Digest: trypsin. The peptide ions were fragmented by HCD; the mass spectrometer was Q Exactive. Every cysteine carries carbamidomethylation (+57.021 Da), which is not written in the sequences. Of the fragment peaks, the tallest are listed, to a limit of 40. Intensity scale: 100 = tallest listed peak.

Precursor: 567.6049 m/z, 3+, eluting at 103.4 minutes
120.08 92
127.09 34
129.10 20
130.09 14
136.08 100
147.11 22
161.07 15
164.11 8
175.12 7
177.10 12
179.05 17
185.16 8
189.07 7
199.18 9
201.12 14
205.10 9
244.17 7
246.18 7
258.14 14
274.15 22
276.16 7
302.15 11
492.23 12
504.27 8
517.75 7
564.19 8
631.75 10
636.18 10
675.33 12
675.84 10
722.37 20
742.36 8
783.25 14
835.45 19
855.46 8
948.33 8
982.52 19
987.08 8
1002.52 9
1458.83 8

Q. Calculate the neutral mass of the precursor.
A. 1699.793 Da. Working: subtract the proton mass 1.00728 from the m/z, then multiply by 3.

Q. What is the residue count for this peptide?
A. It contains 14 residues.

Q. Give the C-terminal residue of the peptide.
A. The residue is lysine (K).

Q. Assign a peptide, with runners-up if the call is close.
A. GMYPSYFLHLDTEK, firm, 99%

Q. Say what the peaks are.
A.
120.08 imm F
129.10 y1-H2O+
130.09 y1-NH3+
136.08 imm Y
147.11 y1+
161.07 a2+
189.07 b2+
258.14 y2-H2O+
276.16 y2+
492.23 y4+
675.33 y11++
742.36 y6+
855.46 y7+
1002.52 y8+

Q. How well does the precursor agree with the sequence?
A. The computed m/z is 567.6045; the error is therefore +0.7 ppm.